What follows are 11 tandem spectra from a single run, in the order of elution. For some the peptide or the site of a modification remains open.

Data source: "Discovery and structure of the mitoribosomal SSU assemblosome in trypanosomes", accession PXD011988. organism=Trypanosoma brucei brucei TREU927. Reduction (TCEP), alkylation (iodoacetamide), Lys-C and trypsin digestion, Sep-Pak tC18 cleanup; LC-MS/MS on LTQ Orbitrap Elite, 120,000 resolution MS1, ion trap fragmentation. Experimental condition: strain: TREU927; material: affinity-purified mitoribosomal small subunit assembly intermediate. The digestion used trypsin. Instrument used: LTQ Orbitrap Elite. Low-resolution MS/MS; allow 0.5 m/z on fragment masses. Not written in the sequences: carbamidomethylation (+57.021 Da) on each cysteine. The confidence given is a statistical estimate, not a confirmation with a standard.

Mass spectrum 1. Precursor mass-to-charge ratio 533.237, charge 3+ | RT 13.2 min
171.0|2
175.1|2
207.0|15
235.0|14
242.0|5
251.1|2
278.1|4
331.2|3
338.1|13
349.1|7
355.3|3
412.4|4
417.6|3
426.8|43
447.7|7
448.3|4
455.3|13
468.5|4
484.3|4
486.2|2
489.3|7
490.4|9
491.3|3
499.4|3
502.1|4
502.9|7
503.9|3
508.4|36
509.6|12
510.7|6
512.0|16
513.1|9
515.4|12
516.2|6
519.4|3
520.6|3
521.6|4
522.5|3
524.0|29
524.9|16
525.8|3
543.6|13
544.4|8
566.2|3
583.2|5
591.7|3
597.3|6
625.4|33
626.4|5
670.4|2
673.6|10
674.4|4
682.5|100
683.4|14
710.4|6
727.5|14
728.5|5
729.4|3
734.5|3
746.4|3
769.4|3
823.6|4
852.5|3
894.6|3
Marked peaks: y1 = 175.1 | y7++ = 426.8 | y8++ = 508.4 | y9++ = 543.6 | y10++ = 625.4 | y11++ = 682.5 | y11+++ = 455.3 | b2 = 235.0 | b3 = 349.1 | b4 = 512.0 | b5 = 583.2 | a2 = 207.0 | y11-H2O++ or y11-NH3++ = 673.6
Possible identities:
* AYNYAYPEN[+0.9840]HAQR 65%
* AYNYAYPENHAQ[+0.9840]R 30%
The fragments leave the site open.

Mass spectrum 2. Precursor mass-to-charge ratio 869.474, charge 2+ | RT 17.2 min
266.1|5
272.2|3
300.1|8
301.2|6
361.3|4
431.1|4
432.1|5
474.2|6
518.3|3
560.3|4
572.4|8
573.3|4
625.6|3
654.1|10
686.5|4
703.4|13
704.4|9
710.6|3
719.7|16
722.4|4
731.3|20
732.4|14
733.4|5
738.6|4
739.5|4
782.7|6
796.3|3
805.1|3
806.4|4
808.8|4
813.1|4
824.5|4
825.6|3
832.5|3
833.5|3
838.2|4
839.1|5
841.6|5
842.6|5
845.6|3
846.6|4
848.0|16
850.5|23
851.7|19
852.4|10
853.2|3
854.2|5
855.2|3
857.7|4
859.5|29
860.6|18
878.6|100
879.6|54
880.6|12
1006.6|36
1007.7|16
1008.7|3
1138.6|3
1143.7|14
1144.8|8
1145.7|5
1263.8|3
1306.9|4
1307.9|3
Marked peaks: y3 = 361.3 | y4 = 474.2 | y8 = 878.6 | y9 = 1006.6 | y10 = 1143.7 | y10++ = 572.4 | y11 = 1306.9 | y11++ = 654.1 | y12++ = 719.7 | b2 = 300.1 | b3 = 431.1 | b5 = 731.3 | b6 = 859.5 | b10 = 1263.8 | a2 = 272.2 | a5 = 703.4 | b6 13C = 860.6 | y8 13C = 879.6 | y9 13C = 1007.7 | y10 13C = 1144.8 | y11 13C = 1307.9
Possible identities:
* LWMYHKPAHVIVSR picked at isotope +1 99%
Intensity explained: 60%
Cleavages seen: 7 of 13
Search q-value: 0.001

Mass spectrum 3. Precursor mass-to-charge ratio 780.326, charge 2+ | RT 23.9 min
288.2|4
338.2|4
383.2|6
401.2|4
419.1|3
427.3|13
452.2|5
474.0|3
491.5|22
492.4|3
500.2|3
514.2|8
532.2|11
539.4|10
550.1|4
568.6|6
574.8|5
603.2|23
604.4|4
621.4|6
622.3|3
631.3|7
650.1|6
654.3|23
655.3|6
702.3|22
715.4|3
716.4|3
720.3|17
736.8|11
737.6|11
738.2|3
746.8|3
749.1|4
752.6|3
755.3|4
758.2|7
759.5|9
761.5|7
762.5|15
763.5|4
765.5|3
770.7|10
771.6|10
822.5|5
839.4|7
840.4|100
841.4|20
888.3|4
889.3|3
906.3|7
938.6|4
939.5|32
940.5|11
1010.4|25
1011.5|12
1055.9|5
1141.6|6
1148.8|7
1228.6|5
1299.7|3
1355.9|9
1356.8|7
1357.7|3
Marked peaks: y2 = 338.2 | y3 = 452.2 | y4 = 539.4 | y5 = 654.3 | y7 = 840.4 | y8 = 939.5 | y9 = 1010.4 | y10 = 1141.6 | y11 = 1228.6 | y12 = 1299.7 | b4 = 419.1 | b5 = 550.1 | b6 = 621.4 | b7 = 720.3 | b9 = 906.3 | y7-H2O = 822.5 | b4-H2O = 401.2 | b5-H2O = 532.2 | b6-H2O = 603.2 | b7-H2O = 702.3 | b8-H2O = 759.5 | b9-H2O = 888.3 | parent-H2O++ = 771.6 | b6-H2O 13C = 604.4 | b6 13C = 622.3 | y5 13C = 655.3 | y7 13C = 841.4 | b9-H2O 13C = 889.3 | y8 13C = 940.5 | y9 13C = 1011.5
Possible identities:
* EMASMAVGEN[+0.9840]SNYR 90%
* EMASMAVGENSN[+0.9840]YR 5%
The fragments leave the site open.
Intensity explained: 65%
Cleavages seen: 10 of 13
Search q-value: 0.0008

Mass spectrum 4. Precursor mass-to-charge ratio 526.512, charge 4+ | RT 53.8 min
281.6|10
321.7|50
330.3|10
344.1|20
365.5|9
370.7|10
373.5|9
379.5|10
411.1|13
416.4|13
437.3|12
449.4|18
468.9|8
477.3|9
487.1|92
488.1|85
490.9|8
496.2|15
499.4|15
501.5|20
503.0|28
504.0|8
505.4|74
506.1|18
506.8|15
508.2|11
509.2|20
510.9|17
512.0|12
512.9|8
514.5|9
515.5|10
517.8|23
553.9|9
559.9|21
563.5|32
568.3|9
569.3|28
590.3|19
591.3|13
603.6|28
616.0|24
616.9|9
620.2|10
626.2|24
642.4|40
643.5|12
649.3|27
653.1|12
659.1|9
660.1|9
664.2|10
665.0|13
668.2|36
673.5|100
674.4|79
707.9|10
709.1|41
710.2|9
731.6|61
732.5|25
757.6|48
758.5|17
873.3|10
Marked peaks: none
Possible identities: no reliable match

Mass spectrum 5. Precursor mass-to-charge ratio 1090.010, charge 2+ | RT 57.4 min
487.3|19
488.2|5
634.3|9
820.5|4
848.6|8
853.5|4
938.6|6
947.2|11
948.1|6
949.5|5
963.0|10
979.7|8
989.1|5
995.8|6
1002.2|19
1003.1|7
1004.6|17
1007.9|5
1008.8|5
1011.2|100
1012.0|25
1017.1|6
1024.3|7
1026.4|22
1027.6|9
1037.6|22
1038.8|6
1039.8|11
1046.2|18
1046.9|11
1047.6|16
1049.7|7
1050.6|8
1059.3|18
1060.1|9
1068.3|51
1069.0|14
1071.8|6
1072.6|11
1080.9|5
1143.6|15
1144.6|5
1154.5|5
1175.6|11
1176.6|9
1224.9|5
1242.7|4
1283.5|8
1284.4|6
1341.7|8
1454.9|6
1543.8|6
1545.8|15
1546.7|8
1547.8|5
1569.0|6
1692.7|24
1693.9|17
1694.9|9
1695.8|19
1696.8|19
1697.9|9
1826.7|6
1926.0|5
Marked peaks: y4 = 487.3 | y5 = 634.3 | y7 = 820.5 | y9 = 1004.6 | y11 = 1283.5 | y15 = 1695.8 | y15++ = 848.6 | y18++ = 1011.2 | y19++ = 1039.8 | b10 = 1047.6 | b11 = 1175.6 | b15 = 1545.8 | b16 = 1692.7 | y18-H2O++ = 1002.2 | b13-H2O = 1341.7 | y4 13C = 488.2 | b11 13C = 1176.6 | y11 13C = 1284.4 | b15 13C = 1546.7 | y15 13C = 1696.8
Possible identities:
* TGPPMPTTLEQPSGEFPWGK + a sodium ion in place of a proton (+21.982 Da) (site open) 90%

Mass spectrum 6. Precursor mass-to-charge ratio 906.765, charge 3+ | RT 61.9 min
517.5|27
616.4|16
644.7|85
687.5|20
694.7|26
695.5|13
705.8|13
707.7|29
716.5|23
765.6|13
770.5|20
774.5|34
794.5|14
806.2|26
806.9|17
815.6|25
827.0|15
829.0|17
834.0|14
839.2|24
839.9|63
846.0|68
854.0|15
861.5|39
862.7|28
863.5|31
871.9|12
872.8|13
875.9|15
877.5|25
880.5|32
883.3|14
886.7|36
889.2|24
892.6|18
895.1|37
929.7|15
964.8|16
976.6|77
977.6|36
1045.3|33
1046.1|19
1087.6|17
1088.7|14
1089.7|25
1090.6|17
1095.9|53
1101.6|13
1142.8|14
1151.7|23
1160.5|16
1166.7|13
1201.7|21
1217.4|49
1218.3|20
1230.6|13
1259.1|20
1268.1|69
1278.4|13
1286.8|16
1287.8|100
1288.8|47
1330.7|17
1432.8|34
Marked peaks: y4 = 517.5 | y5 = 616.4 | y6 = 687.5 | y7 = 774.5 | y8 = 861.5 | y9 = 976.6 | y10 = 1089.7 | y12 = 1287.8 | y12++ = 644.7 | y18++ = 1045.3 | y19++ = 1095.9 | y21++ = 1217.4 | y22++ = 1268.1 | b10 = 1201.7 | b11 = 1330.7 | b12++ = 716.5 | b14++ = 815.6 | b15++ = 871.9 | b16++ = 929.7 | b20++ = 1101.6 | b23++ = 1286.8 | y9 13C = 977.6 | y10 13C = 1090.6 | y12 13C = 1288.8
Possible identities:
* ALTDQTCEFIETPTLDSSAVEQLK with a sodium ion in place of a proton (+21.982 Da); the site is not settled 90%

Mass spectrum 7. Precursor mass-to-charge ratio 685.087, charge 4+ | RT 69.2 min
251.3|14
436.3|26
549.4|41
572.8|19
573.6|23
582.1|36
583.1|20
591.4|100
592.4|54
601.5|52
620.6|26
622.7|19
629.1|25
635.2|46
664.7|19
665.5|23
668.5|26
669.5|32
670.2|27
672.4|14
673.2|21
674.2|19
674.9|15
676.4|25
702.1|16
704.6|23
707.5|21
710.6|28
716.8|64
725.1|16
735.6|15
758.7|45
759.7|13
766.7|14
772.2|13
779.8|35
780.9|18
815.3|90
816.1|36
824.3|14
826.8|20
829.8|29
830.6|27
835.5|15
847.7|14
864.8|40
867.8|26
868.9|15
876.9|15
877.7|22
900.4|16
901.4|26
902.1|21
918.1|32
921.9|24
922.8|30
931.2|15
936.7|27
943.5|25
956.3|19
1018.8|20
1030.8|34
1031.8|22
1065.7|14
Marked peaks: y5 = 591.4 | y6 = 704.6 | y7 = 835.5 | y8 = 936.7 | y12++ = 702.1 | y13++ = 758.7 | y14++ = 815.3 | y15++ = 864.8 | y16++ = 921.9 | y18++ = 1030.8 | b2 = 251.3 | b4 = 436.3 | b5 = 549.4 | b7 = 735.6 | b12++ = 668.5 | b16++ = 901.4
Possible identities:
* HLNALEGCDVLITTPETMLPALYK, carrying a calcium ion in place of two protons (+37.947 Da) at an undetermined site 90%

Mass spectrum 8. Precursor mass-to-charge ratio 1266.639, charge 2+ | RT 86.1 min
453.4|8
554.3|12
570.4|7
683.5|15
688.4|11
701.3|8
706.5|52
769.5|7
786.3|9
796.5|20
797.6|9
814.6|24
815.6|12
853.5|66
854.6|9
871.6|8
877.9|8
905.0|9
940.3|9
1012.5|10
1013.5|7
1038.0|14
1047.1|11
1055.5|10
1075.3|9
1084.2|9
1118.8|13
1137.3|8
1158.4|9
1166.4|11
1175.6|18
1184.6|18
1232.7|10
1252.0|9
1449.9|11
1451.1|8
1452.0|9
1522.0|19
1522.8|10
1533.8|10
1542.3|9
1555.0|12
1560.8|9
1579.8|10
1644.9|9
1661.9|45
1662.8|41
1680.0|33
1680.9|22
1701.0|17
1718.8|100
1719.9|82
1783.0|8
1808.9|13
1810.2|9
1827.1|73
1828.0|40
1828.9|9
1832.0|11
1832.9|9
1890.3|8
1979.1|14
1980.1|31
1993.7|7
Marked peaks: y7 = 706.5 | y8 = 853.5 | y14 = 1449.9 | y16 = 1661.9 | y17 = 1718.8 | y18 = 1832.0 | y19 = 1979.1 | b5 = 554.3 | b7 = 814.6 | b8 = 871.6 | b14 = 1522.0 | b16 = 1680.0 | b17 = 1827.1 | b21++ = 1084.2 | y7-H2O = 688.4 | b6-H2O = 683.5 | b7-H2O = 796.5 | b15-H2O = 1560.8 | b17-H2O = 1808.9 | b7-H2O 13C = 797.6 | b7 13C = 815.6 | y8 13C = 854.6 | y14 13C = 1451.1 | y16 13C = 1662.8 | b16 13C = 1680.9 | y17 13C = 1719.9 | b17 13C = 1828.0 | y18 13C = 1832.9
Possible identities:
* TPEIIFLGPDEHTAGTFPSVGSLF 99%
Intensity explained: 67%
Cleavages seen: 9 of 23
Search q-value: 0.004

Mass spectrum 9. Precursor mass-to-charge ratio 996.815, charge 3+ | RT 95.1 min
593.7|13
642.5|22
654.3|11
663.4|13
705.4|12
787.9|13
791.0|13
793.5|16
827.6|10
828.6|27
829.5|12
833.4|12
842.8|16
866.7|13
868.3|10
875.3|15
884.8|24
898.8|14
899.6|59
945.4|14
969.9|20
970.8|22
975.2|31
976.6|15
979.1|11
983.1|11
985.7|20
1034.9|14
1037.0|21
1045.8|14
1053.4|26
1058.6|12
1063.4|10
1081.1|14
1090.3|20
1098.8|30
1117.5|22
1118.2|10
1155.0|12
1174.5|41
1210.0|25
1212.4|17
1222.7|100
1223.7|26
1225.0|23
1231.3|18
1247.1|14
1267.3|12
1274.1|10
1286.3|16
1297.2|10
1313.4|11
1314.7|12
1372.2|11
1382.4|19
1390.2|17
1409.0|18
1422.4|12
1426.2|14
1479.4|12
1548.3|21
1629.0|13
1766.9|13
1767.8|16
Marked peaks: y6 = 642.5 | y8 = 828.6 | y9 = 899.6 | y12 = 1222.7 | y13 = 1409.0 | y18++ = 1034.9 | y19++ = 1098.8 | y21++ = 1212.4 | b7 = 793.5 | b13++ = 791.0 | b14 = 1766.9 | b17++ = 1045.8 | b18++ = 1081.1 | b20++ = 1174.5 | b22++ = 1231.3 | b14-H2O++ = 875.3 | y8 13C = 829.5 | y12 13C = 1223.7 | b14 13C = 1767.8
Possible identities:
* SALM[+15.9949]FNLQEPYFTWPLIAADGGYAFK plus a sodium ion in place of a proton (+21.982 Da), site not determined 40%

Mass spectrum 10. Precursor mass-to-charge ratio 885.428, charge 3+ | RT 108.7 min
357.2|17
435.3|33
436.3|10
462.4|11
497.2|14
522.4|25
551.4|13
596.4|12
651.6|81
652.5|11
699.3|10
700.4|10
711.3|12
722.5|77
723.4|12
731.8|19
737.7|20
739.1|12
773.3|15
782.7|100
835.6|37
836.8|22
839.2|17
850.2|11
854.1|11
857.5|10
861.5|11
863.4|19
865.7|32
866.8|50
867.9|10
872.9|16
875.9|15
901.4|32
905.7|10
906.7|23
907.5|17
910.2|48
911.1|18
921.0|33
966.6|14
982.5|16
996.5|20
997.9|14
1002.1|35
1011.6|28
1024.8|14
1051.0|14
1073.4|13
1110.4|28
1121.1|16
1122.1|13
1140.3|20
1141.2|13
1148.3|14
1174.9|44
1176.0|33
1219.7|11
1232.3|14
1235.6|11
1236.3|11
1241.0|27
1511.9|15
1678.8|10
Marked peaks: y3 = 435.3 | y4 = 522.4 | y5 = 651.6 | y6 = 722.5 | y7 = 835.6 | y8 = 906.7 | y17++ = 861.5 | y20++ = 1024.8 | y23++ = 1140.3 | b5 = 462.4 | b13 = 1235.6 | b15++ = 711.3 | b17++ = 782.7 | b18++ = 839.2 | b20++ = 910.2 | b21++ = 966.6 | b22++ = 1002.1 | b24++ = 1110.4 | b4-H2O = 357.2 | b19-H2O++ = 865.7 | y3 13C = 436.3 | y5 13C = 652.5 | y6 13C = 723.4 | y7 13C = 836.8
Possible identities:
* DTSASGSDPNTSDVSAALAAIAESFLR picked at isotope +1 90%
* DTSASGSDPN[+0.9840]TSDVSAALAAIAESFLR 10%
Either deamidation, or the instrument picked a heavier isotope.
Intensity explained: 50%
Cleavages seen: 14 of 26
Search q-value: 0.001

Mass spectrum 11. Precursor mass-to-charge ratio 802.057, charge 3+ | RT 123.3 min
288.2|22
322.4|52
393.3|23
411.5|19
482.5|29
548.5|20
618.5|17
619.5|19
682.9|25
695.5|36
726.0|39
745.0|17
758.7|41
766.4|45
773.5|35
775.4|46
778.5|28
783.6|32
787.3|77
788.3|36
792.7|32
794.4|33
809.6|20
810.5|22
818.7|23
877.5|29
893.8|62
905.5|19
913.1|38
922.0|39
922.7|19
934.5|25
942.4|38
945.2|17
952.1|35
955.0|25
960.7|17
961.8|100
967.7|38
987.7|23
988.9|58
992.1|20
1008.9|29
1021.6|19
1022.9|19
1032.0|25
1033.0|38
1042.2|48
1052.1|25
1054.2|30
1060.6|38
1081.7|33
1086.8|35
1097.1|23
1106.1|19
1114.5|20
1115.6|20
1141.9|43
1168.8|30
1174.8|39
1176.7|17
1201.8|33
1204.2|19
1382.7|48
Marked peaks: y2 = 322.4 | y3 = 482.5 | y5 = 695.5 | y6 = 809.6 | y7 = 922.7 | y8 = 1021.6 | y9 = 1168.8 | y18++ = 1060.6 | b6 = 619.5 | b9 = 934.5 | b12++ = 618.5 | b13 = 1382.7 | b18++ = 961.8 | y7-NH3 = 905.5 | b13-H2O++ = 682.9 | b20-H2O++ = 1106.1
Possible identities:
* ALVFGMSVEDGEFVINNVCFR picked at isotope +1 99%
Intensity explained: 25%
Cleavages seen: 10 of 20
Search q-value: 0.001